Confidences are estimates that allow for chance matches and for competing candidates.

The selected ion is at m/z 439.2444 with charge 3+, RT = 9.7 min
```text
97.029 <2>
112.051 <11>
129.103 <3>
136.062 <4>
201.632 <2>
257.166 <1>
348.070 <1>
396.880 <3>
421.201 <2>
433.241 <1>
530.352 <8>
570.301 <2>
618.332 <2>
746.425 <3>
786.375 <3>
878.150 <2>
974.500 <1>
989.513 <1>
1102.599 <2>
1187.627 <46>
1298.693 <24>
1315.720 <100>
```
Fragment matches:
1315.72: prec
530.35: y4
746.43: y6
786.38: b7
129.10: y1-H2O
570.30: b5
1102.60: y9
433.24: prec-H2O+++
989.51: y8
257.17: y4-NH3++
Proposed peptide: GRLNESEARRK
Conf.: 0.90
Chemical formula: C52H94N22O18
Calculated monoisotopic mass: 1314.7116 Da
Bonds covered: 4 of 10
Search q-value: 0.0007
Species: Homo sapiens
Observed mass: 1314.711 Da
Order taken from the database: G1-R2, N4-E5, S6-E7, A8-K11

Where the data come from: The biological material was derived from Homo sapiens. Sample details: material: lung tumor tissue; clinical group: non-small cell lung carcinoma; extract: MHC class I immunoprecipitation (W6/32), eluted peptides. Peptides analyzed as is, no protease digest. Measured on orbitrap.